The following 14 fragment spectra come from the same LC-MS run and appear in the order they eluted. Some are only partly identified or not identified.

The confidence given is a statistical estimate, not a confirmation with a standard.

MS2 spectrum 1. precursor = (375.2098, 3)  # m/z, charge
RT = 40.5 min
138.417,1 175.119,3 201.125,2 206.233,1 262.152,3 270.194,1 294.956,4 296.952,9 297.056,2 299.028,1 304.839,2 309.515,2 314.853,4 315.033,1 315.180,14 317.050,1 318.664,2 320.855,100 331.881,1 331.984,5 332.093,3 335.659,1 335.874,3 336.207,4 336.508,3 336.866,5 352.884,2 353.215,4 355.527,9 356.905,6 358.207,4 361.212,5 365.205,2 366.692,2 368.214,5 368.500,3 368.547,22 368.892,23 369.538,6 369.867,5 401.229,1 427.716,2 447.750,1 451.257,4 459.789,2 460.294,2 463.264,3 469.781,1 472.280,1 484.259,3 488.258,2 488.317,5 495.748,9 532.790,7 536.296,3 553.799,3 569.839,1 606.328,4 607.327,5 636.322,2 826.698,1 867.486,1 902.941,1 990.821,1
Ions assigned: [(427.716, "y(7)^2"), (484.259, "y(8)^2 +L"), (270.194, "b(2) +RL"), (401.229, "b(3) +M"), (488.258, "b(4) +S"), (358.207, "b(6)^2 +AR"), (463.264, "b(8)-NH3^2"), (369.538, "precursor-NH3^3")]
What it could be: {"RLMSARARY": "75%", "another sequence or form": "25%"}

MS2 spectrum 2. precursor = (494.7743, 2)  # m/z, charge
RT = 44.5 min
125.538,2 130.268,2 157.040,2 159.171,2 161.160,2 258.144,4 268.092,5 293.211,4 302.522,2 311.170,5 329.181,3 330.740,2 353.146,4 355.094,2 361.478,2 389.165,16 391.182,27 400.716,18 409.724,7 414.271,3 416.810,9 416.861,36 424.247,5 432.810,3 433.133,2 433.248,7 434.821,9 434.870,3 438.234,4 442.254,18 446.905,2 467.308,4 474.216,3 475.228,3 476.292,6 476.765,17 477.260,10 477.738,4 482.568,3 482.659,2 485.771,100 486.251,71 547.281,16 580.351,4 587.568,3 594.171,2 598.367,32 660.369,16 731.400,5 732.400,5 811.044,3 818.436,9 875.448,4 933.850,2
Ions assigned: [(391.182, "y(4)"), (547.281, "y(5) +R"), (660.369, "y(6) +L"), (731.400, "y(7) +A"), (818.436, "y(8) +S"), (409.724, "y(8)^2"), (875.448, "y(9) +G"), (438.234, "y(9)^2"), (258.144, "b(3) +LGS"), (329.181, "b(4) +A"), (598.367, "b(6) +LR"), (442.254, "b(9)^2 +PST"), (400.716, "y(8)-H2O^2"), (311.170, "b(4)-H2O"), (424.247, "b(5)-H2O"), (580.351, "b(6)-H2O"), (433.248, "b(9)-H2O^2"), (485.771, "precursor-H2O^2")]
What it could be: {"LGSALRPSTS": "90%"}
Molecular formula: C41H73N13O15; Precursor error: -0.9 ppm; Backbone bonds with an ion: 7 of 9

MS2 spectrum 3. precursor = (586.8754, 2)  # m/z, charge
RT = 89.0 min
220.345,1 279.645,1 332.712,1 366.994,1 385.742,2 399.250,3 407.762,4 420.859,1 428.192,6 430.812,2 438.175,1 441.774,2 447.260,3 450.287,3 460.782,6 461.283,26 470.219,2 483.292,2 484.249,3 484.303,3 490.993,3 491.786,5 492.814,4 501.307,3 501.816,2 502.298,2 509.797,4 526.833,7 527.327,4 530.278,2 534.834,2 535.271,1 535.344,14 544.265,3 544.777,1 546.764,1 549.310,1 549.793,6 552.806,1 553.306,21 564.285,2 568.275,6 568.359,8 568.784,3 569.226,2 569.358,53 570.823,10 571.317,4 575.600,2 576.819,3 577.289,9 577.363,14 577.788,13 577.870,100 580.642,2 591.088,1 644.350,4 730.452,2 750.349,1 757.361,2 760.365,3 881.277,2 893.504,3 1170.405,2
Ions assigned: -
What it could be: none found

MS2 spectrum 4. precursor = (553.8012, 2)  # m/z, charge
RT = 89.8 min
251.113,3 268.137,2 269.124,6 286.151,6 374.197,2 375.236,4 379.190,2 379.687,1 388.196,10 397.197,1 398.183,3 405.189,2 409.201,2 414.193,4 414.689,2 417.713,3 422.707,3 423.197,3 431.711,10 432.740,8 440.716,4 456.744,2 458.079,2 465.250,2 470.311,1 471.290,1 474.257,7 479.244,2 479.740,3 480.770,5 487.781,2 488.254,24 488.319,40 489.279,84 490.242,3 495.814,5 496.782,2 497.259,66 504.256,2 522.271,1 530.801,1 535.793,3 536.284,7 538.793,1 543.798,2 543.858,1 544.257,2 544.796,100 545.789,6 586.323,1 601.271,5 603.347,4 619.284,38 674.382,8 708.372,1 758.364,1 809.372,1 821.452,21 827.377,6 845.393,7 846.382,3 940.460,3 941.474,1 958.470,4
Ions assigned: [(488.319, "y(4)"), (603.347, "y(5) +D"), (674.382, "y(6) +A"), (821.452, "y(7) +F"), (489.279, "y(8)^2 +R"), (286.151, "b(2) +ER"), (504.256, "b(4) +FA"), (619.284, "b(5) +D"), (388.196, "b(6)^2 +R"), (431.711, "b(7)^2 +S"), (488.254, "b(8)^2 +L"), (470.311, "y(4)-H2O"), (471.290, "y(4)-NH3"), (586.323, "y(5)-NH3"), (480.770, "y(8)-NH3^2"), (268.137, "b(2)-H2O"), (269.124, "b(2)-NH3"), (601.271, "b(5)-H2O"), (758.364, "b(6)-NH3"), (379.190, "b(6)-H2O^2"), (379.687, "b(6)-NH3^2"), (845.393, "b(7)-NH3"), (422.707, "b(7)-H2O^2"), (423.197, "b(7)-NH3^2"), (958.470, "b(8)-NH3"), (479.244, "b(8)-H2O^2"), (479.740, "b(8)-NH3^2"), (544.796, "precursor-H2O^2"), (490.242, "int(RFAD)")]
What it could be: {"ERFADRSLL": "90%"}
Molecular formula: C48H79N15O15; Precursor error: -0.1 ppm; Backbone bonds with an ion: 8 of 8

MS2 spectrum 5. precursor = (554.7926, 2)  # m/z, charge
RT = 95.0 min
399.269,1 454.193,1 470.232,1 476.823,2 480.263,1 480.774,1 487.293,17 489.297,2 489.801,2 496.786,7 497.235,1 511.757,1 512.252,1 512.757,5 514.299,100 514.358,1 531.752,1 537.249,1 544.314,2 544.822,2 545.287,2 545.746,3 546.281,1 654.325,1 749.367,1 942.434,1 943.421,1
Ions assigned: -
What it could be: no peptide assigned

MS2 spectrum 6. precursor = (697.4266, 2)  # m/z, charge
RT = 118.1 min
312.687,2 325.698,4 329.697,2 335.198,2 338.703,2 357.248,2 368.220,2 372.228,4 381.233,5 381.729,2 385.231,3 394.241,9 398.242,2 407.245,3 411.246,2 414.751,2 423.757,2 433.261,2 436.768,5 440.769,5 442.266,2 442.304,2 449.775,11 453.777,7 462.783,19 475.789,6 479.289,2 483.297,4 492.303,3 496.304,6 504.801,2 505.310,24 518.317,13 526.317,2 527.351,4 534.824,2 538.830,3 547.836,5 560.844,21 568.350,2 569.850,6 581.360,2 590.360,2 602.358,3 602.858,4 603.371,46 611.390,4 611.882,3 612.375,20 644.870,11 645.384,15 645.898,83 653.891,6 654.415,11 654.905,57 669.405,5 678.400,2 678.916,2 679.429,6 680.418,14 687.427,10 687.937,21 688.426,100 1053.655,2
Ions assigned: -
What it could be: unassigned

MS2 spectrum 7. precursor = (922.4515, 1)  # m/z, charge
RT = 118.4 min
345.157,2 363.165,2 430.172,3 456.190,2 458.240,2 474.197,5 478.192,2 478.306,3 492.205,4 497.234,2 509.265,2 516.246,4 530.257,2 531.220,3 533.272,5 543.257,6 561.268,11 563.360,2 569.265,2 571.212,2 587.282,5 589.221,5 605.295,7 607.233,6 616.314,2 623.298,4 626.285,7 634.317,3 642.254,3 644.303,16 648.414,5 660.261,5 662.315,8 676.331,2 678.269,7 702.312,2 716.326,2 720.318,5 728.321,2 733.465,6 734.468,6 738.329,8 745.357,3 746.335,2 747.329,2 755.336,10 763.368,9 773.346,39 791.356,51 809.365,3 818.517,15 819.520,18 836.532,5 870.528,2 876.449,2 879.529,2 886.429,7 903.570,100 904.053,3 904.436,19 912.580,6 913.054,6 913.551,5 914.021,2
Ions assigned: [(509.265, "y(4)"), (623.298, "y(6) +GG"), (738.329, "y(7) +D"), (809.365, "y(8) +A"), (561.268, "b(6)"), (662.315, "b(7) +T"), (791.356, "b(8) +E"), (605.295, "y(6)-H2O"), (720.318, "y(7)-H2O"), (543.257, "b(6)-H2O"), (644.303, "b(7)-H2O"), (773.346, "b(8)-H2O"), (533.272, "a(6)"), (634.317, "a(7)"), (904.436, "precursor-H2O"), (363.165, "int(GGFT)")]
What it could be: {"IADGGFTEL": "98%"}
Molecular formula: C41H63N9O15; Precursor error: -0.2 ppm; Backbone bonds with an ion: 7 of 8; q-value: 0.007

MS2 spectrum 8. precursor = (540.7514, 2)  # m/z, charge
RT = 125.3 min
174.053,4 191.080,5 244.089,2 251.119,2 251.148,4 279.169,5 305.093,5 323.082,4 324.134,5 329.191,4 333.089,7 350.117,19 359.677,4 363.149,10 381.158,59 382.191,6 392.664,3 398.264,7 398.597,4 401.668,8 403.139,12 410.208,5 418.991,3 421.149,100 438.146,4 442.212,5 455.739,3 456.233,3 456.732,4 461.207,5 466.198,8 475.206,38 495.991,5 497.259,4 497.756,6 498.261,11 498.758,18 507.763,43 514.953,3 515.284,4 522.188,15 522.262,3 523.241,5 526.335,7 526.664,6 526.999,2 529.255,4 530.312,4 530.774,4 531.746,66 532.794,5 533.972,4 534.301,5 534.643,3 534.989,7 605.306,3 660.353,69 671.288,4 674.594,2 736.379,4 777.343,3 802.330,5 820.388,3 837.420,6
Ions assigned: -
What it could be: unknown

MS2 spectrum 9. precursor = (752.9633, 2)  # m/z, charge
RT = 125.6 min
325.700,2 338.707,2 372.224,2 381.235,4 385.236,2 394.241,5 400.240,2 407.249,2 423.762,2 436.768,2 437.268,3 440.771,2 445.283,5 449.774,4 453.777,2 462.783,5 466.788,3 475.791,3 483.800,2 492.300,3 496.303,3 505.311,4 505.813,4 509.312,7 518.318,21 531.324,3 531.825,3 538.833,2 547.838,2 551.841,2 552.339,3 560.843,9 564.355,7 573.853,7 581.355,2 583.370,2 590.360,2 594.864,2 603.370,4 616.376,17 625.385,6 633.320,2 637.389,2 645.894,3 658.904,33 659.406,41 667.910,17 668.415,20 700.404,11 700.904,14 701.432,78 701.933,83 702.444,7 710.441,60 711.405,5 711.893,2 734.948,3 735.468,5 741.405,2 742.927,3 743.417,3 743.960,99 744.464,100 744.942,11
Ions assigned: -
What it could be: unknown

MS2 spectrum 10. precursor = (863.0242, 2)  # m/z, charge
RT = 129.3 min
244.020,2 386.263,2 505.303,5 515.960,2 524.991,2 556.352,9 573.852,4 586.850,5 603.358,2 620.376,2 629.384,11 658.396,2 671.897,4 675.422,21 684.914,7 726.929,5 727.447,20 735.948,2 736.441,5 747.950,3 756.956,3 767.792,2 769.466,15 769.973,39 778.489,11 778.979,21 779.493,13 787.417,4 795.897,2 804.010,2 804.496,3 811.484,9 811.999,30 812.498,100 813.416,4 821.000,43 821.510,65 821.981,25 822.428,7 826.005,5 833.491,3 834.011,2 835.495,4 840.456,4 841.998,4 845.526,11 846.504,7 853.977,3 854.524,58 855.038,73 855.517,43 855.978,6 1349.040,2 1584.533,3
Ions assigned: -
What it could be: unassigned

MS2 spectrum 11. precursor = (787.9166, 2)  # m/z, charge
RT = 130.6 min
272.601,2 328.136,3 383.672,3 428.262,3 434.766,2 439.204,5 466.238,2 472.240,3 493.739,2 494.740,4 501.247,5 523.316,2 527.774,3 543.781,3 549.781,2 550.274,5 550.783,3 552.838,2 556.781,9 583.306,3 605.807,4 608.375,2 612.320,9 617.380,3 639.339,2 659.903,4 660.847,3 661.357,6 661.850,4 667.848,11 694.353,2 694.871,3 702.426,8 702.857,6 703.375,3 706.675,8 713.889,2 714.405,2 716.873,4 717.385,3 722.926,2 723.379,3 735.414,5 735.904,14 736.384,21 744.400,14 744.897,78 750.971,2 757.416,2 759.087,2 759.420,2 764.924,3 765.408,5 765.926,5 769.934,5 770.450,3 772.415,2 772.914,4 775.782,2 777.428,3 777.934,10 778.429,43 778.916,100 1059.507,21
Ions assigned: -
What it could be: unknown

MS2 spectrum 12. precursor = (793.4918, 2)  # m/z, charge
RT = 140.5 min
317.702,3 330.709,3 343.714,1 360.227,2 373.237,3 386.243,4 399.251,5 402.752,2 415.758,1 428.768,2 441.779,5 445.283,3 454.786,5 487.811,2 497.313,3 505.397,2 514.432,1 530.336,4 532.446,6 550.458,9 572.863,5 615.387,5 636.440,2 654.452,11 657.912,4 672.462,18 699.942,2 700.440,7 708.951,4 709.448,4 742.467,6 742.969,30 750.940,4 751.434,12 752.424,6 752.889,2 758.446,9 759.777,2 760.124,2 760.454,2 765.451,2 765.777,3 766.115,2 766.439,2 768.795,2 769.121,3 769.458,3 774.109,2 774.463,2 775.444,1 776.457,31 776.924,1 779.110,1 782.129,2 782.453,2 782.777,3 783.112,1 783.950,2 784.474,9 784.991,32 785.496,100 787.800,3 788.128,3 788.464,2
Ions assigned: -
What it could be: none found

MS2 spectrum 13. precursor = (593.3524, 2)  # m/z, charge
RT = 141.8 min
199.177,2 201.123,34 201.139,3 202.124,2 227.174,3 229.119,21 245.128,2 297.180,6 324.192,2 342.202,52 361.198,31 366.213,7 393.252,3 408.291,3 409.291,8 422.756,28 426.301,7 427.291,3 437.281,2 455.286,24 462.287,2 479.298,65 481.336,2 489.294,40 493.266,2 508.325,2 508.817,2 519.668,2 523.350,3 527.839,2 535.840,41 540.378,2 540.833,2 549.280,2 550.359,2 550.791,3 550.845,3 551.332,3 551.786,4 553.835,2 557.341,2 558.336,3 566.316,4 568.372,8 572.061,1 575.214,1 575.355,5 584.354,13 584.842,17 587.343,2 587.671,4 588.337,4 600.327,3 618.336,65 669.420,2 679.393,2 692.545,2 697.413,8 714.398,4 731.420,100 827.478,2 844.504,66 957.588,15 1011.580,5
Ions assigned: [(618.336, "y(5)"), (731.420, "y(6) +L"), (366.213, "y(6)^2"), (844.504, "y(7) +I"), (422.756, "y(7)^2"), (957.588, "y(8) +L"), (479.298, "y(8)^2"), (535.840, "y(9)^2 +I"), (229.119, "b(2) +DI"), (342.202, "b(3) +L"), (455.286, "b(4) +I"), (568.372, "b(5) +L"), (714.398, "y(6)-NH3"), (827.478, "y(7)-NH3"), (324.192, "b(3)-H2O"), (550.359, "b(5)-H2O"), (201.123, "a(2)"), (427.291, "a(4)"), (540.378, "a(5)"), (584.354, "precursor-H2O^2"), (584.842, "precursor-NH3^2"), (227.174, "int(IL)")]
What it could be: {"DILILRQIMA": "90%", "EVLLLARRTD": "5%"}
More than one peptide fits the precursor and some of the fragments.
Molecular formula: C53H96N14O14S; Precursor error: -4.1 ppm; Backbone bonds with an ion: 5 of 9

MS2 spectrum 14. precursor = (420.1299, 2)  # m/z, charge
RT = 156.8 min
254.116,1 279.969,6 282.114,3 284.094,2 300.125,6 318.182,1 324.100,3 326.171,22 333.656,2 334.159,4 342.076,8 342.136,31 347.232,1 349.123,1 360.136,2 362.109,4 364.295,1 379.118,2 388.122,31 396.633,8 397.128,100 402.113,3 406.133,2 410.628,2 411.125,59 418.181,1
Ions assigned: -
What it could be: no peptide assigned

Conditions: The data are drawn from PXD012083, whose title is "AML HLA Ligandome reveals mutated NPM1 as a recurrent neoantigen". The biological material was derived from Homo sapiens. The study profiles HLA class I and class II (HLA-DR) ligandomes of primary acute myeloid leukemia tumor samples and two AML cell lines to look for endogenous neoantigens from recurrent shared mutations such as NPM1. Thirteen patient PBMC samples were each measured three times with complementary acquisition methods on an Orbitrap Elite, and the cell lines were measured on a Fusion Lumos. Experimental condition: material: peripheral blood mononuclear cells; clinical group: acute myeloid leukemia; extract: HLA-bound peptides (immunoprecipitation). No protease was added before measurement. Which fragmentation method? CID.